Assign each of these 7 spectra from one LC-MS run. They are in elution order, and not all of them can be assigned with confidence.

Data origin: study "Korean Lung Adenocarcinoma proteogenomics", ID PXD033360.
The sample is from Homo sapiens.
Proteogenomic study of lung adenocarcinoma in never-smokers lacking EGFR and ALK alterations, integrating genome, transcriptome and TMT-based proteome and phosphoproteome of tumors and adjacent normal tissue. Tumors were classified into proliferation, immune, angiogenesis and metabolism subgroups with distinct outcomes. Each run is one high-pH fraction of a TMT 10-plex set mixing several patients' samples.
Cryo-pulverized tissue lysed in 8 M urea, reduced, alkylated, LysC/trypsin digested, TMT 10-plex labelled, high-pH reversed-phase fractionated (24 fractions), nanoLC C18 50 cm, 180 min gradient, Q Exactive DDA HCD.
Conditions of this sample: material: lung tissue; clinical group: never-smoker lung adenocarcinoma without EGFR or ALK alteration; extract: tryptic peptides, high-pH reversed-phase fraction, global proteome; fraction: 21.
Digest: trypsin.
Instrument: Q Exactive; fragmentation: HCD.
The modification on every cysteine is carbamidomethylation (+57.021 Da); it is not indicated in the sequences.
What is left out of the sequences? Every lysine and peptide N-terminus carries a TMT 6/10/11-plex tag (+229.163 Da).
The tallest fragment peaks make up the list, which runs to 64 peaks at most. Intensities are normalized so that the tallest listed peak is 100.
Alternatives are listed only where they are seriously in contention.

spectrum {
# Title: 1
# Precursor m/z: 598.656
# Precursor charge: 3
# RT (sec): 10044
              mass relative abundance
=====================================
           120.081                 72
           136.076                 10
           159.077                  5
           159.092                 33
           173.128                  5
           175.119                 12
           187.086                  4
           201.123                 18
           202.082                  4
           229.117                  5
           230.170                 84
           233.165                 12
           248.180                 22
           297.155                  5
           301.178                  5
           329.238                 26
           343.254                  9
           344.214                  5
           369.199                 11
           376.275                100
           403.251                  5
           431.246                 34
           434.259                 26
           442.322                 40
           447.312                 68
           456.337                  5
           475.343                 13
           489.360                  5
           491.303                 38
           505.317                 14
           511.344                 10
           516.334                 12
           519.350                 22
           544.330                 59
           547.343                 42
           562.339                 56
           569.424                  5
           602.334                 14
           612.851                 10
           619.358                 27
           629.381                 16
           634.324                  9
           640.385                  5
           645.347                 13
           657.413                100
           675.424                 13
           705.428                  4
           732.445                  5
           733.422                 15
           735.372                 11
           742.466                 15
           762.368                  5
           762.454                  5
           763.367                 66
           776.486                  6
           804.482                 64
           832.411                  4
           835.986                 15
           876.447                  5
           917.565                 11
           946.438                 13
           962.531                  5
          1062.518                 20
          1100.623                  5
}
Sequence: FGLWLDADLYHGR isolated at M+2 (weak, 60%)
Ion assignments:
| m/z | ion |
|---|---|
| 120.08 | F immonium |
| 136.08 | Y immonium |
| 159.09 | W immonium |
| 175.12 | y1 |
| 230.17 | whole tag |
| 369.20 | y3 |
| 434.26 | b2 |
| 519.35 | a3 |
| 547.34 | b3 |
| 645.35 | y5 |
| 705.43 | a4 |
| 733.42 | b4 |
| 946.44 | y8 |

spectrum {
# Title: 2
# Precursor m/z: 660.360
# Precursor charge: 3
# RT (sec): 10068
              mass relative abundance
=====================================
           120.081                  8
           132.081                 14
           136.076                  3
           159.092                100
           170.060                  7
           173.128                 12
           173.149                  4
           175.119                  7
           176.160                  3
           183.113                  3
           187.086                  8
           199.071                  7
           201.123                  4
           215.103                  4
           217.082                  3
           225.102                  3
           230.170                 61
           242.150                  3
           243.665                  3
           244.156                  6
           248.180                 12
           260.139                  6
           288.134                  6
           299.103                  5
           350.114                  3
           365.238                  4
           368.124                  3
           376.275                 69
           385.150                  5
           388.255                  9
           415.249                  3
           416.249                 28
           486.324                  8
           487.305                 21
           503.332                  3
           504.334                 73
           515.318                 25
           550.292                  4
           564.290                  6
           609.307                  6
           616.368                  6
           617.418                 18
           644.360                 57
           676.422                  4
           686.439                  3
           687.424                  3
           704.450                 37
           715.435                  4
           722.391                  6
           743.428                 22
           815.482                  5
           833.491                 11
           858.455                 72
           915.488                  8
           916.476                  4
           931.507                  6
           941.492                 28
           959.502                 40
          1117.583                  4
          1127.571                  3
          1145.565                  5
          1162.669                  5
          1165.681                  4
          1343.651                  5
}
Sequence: WVEVDTWESLQK isolated at M+1 (very strong, 99%)
Chemical formula: C86[13C]8H142N18[15N]2O26; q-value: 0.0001; Organism: Homo sapiens
Ion assignments:
| m/z | ion |
|---|---|
| 159.09 | W immonium |
| 173.13 | int. SL-CO |
| 183.11 | int. SL-H2O |
| 199.07 | int. DT-H2O |
| 201.12 | int. SL |
| 215.10 | int. VD |
| 217.08 | int. DT |
| 230.17 | whole tag |
| 242.15 | int. LQ |
| 244.16 | y2-NH3^2 |
| 260.14 | int. TW-CO |
| 288.13 | int. TW |
| 376.28 | y1 |
| 388.26 | a1 |
| 416.25 | b1 |
| 486.32 | y2-H2O |
| 487.31 | y2-NH3 |
| 504.33 | y2 |
| 515.32 | b2 |
| 616.37 | a3 |
| 617.42 | y3 |
| 644.36 | b3 |
| 686.44 | y4-H2O |
| 687.42 | y4-NH3 |
| 704.45 | y4 |
| 715.44 | a4 |
| 743.43 | b4 |
| 815.48 | y5-H2O |
| 833.49 | y5 |
| 858.46 | b5 |
| 931.51 | a6 |
| 941.49 | b6-H2O |
| 959.50 | b6 |
| 1127.57 | b7-H2O |
| 1343.65 | b9-H2O |

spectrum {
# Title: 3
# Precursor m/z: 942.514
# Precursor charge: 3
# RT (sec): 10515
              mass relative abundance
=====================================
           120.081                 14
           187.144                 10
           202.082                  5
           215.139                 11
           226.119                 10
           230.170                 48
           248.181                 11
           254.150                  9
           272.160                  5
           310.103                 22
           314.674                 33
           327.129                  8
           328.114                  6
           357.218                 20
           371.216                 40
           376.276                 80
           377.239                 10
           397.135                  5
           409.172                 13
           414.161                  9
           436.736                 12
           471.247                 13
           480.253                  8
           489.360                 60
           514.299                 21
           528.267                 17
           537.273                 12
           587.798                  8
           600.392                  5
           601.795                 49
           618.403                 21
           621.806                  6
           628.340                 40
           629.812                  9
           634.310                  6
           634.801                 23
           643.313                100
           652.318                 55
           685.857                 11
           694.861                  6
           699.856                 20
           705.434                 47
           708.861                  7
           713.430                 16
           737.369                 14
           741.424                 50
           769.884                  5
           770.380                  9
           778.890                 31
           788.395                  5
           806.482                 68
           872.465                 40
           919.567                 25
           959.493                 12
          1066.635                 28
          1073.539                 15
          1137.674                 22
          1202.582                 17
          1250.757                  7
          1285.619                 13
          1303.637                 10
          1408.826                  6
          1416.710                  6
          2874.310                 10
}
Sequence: FHNIMSNETIGTLAFLTSEIK isolated at M+1 (very strong, 99%)
Chemical formula: C122[13C]8H208N28[15N]2O37S; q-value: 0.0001; Organism: Homo sapiens
Ion assignments:
| m/z | ion |
|---|---|
| 120.08 | F immonium |
| 187.14 | int. TI-CO |
| 202.08 | int. SN |
| 215.14 | int. TI |
| 230.17 | whole tag |
| 254.15 | int. TIG-H2O |
| 272.16 | int. TIG |
| 314.67 | b3^2 |
| 371.22 | b4^2 |
| 376.28 | y1 |
| 377.24 | b1 |
| 436.74 | b5^2 |
| 471.25 | b6-H2O^2 |
| 480.25 | b6^2 |
| 489.36 | y2 |
| 514.30 | b2 |
| 528.27 | b7-H2O^2 |
| 537.27 | b7^2 |
| 600.39 | y3-H2O |
| 601.80 | b8^2 |
| 618.40 | y3 |
| 628.34 | b3 |
| 643.31 | b9-H2O^2 |
| 652.32 | b9^2 |
| 699.86 | b10-H2O^2 |
| 705.43 | y4 |
| 708.86 | b10^2 |
| 713.43 | a4 |
| 737.37 | b11^2 |
| 741.42 | b4 |
| 778.89 | b12-H2O^2 |
| 806.48 | y5 |
| 872.47 | b5 |
| 919.57 | y6 |
| 959.49 | b6 |
| 1066.64 | y7 |
| 1073.54 | b7 |
| 1137.67 | y8 |
| 1202.58 | b8 |
| 1250.76 | y9 |
| 1285.62 | b9-H2O |
| 1303.64 | b9 |
| 1408.83 | y11 |
| 1416.71 | b10 |

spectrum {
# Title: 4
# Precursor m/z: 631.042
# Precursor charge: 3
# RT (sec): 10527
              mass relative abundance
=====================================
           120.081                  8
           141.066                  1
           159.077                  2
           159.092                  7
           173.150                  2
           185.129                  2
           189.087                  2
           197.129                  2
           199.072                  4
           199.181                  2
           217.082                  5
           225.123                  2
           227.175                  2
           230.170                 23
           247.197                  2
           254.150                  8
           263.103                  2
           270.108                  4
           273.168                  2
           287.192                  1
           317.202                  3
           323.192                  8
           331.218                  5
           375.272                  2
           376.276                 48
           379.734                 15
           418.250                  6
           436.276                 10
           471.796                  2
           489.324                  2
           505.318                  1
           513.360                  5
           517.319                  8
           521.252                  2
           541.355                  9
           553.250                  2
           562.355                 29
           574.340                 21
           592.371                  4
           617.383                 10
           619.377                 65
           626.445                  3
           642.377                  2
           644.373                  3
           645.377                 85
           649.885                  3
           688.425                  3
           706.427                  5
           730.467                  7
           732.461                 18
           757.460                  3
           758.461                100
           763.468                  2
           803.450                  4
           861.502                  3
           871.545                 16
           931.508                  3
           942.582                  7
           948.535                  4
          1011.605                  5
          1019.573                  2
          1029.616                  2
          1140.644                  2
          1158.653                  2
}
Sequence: STVGALLASELGWK isolated at M+1 (very strong, 99%)
Chemical formula: C81[13C]8H146N18[15N]2O24; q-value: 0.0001; Organism: Homo sapiens
Ion assignments:
| m/z | ion |
|---|---|
| 141.07 | int. AS-H2O |
| 159.08 | int. AS |
| 159.09 | W immonium |
| 185.13 | int. AL |
| 189.09 | int. SE-CO |
| 199.07 | int. SE-H2O |
| 199.18 | int. LL-CO |
| 217.08 | int. SE |
| 227.18 | int. LL |
| 230.17 | whole tag |
| 273.17 | y2-NH3^2 |
| 317.20 | b1 |
| 376.28 | y1 |
| 418.25 | b2 |
| 489.32 | a3 |
| 517.32 | b3 |
| 562.36 | y2 |
| 574.34 | b4 |
| 617.38 | a5 |
| 619.38 | y3 |
| 645.38 | b5 |
| 649.89 | y10-H2O^2 |
| 730.47 | a6 |
| 732.46 | y4 |
| 758.46 | b6 |
| 861.50 | y5 |
| 871.55 | b7 |
| 931.51 | y6-NH3 |
| 942.58 | b8 |
| 948.54 | y6 |
| 1011.61 | b9-H2O |
| 1019.57 | y7 |
| 1029.62 | b9 |
| 1140.64 | b10-H2O |
| 1158.65 | b10 |

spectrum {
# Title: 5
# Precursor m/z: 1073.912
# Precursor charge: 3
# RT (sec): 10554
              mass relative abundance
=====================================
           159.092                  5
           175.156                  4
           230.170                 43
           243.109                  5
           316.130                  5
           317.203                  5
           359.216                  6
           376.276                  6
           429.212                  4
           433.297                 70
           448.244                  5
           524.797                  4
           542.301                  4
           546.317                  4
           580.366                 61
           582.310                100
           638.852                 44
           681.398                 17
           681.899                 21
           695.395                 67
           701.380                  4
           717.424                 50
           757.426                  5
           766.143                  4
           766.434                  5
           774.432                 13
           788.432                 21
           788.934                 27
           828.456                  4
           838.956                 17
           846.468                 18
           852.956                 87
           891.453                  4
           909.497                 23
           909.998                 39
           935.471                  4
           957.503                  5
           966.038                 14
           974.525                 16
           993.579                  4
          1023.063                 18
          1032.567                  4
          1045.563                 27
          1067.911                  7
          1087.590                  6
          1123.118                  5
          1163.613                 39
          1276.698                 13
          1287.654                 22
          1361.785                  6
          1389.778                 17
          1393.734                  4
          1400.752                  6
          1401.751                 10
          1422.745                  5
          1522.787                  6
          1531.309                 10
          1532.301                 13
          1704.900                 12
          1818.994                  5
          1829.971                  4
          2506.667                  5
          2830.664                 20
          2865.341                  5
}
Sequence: SMGGKEDLIWELLNQAQEHFGK isolated at M+2 (strong, 95%)
Chemical formula: C136[13C]12H232N33[15N]3O41S; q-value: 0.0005; Organism: Homo sapiens
Ion assignments:
| m/z | ion |
|---|---|
| 159.09 | W immonium |
| 230.17 | whole tag |
| 243.11 | int. NQ |
| 316.13 | int. WE |
| 317.20 | b1 |
| 359.22 | y4^2 |
| 376.28 | y1 |
| 429.21 | int. IWE |
| 433.30 | y2 |
| 448.24 | b2 |
| 524.80 | b6^2 |
| 542.30 | int. LIWE |
| 580.37 | y3 |
| 582.31 | b7^2 |
| 638.85 | b8^2 |
| 695.40 | b9^2 |
| 717.42 | y4 |
| 757.43 | y11^2 |
| 788.43 | b10^2 |
| 788.93 | b10^2 M+1 |
| 828.46 | y5-H2O |
| 846.47 | y5 |
| 852.96 | b11^2 |
| 909.50 | b12^2 |
| 910.00 | b12^2 M+1 |
| 957.50 | y6-NH3 |
| 966.04 | b13^2 |
| 974.53 | y6 |
| 1023.06 | b14^2 |
| 1045.56 | y7 |
| 1163.61 | b7 |
| 1276.70 | b8 |
| 1287.65 | y9 |
| 1361.79 | a9 |
| 1389.78 | b9 |
| 1400.75 | y10 |
| 1401.75 | y10 M+1 |
| 1704.90 | b11 |

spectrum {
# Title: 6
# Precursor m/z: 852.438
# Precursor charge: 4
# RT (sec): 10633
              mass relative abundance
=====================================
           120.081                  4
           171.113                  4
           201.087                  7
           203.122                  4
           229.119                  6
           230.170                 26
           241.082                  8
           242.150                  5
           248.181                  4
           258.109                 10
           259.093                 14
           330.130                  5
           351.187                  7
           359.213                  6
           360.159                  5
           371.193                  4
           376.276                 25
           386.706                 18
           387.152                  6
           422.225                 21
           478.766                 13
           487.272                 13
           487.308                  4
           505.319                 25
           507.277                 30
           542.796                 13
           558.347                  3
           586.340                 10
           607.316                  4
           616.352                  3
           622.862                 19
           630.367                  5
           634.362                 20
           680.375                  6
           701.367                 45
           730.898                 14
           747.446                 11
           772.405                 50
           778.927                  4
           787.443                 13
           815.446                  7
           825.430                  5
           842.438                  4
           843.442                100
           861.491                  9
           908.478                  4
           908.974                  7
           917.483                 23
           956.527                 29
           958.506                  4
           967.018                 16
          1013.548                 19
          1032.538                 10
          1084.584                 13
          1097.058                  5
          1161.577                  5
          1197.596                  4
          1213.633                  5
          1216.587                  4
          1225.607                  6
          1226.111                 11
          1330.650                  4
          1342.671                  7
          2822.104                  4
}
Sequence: EQVDAALGAEEMVEMLTDRNLNLEEK isolated at M+1 (very strong, 99%)
Chemical formula: C138[13C]8H243N35[15N]2O51S2; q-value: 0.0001; Organism: Homo sapiens
Ion assignments:
| m/z | ion |
|---|---|
| 171.11 | int. LG |
| 201.09 | int. AE |
| 229.12 | int. VE |
| 230.17 | whole tag |
| 241.08 | int. EE-H2O |
| 242.15 | int. ALG |
| 258.11 | int. DAA |
| 259.09 | int. EE |
| 330.13 | int. AEE |
| 359.21 | b1 |
| 360.16 | int. EMV |
| 371.19 | int. DAAL |
| 376.28 | y1 |
| 387.15 | int. GAEE |
| 487.27 | b2 |
| 487.31 | y2-H2O |
| 505.32 | y2 |
| 558.35 | a3 |
| 586.34 | b3 |
| 616.35 | y3-H2O |
| 622.86 | y8^2 |
| 634.36 | y3 |
| 680.38 | y9^2 |
| 701.37 | b4 |
| 730.90 | y10^2 |
| 747.45 | y4 |
| 772.41 | b5 |
| 778.93 | y11-NH3^2 |
| 787.44 | y11^2 |
| 815.45 | a6 |
| 825.43 | b6-H2O |
| 843.44 | b6 |
| 861.49 | y5 |
| 908.48 | y13-H2O^2 |
| 908.97 | y13-NH3^2 |
| 917.48 | y13^2 |
| 956.53 | b7 |
| 958.51 | y14-NH3^2 |
| 967.02 | y14^2 |
| 1013.55 | b8 |
| 1032.54 | y15^2 |
| 1084.58 | b9 |
| 1097.06 | y16^2 |
| 1161.58 | y17^2 |
| 1213.63 | b10 |
| 1216.59 | b20^2 |
| 1225.61 | y19^2 |
| 1226.11 | y19^2 M+1 |
| 1342.67 | b11 |

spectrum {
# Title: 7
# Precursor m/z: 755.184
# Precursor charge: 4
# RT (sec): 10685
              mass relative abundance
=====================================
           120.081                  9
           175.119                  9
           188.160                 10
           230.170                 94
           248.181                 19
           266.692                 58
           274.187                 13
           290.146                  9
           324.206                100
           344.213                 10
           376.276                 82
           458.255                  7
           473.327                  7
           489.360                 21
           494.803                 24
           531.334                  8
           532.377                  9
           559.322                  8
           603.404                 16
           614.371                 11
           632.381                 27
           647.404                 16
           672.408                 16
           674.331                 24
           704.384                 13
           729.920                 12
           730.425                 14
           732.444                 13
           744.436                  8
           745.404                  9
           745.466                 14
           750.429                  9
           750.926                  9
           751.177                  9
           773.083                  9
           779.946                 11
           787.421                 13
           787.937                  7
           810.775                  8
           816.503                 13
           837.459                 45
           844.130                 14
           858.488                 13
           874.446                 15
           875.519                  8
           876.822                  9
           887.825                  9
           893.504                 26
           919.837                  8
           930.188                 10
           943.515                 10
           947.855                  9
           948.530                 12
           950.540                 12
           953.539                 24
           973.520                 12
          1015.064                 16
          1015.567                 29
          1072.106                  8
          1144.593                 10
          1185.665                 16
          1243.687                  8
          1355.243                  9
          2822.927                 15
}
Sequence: NNSELSVLKDDILEILDDRK isolated at M+1 (very strong, 99%)
Chemical formula: C123[13C]12H229N30[15N]3O43; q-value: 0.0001; Organism: Homo sapiens
Ion assignments:
| m/z | ion |
|---|---|
| 230.17 | whole tag |
| 266.69 | y2^2 |
| 324.21 | y3^2 |
| 344.21 | b1 |
| 376.28 | y1 |
| 458.26 | b2 |
| 494.80 | y6^2 |
| 532.38 | y2 |
| 559.32 | y7^2 |
| 647.40 | y3 |
| 672.41 | y9^2 |
| 674.33 | b4 |
| 729.92 | y10^2 |
| 730.43 | y10^2 M+1 |
| 745.40 | y4-NH3 |
| 750.43 | parent-H2O^4 |
| 779.95 | b10^2 |
| 787.42 | b5 |
| 837.46 | b11^2 |
| 858.49 | y5-NH3 |
| 874.45 | b6 |
| 875.52 | y5 |
| 950.54 | b13^2 |
| 973.52 | b7 |
| 1015.06 | b14^2 |
| 1015.57 | b14^2 M+1 |
| 1185.67 | b17^2 |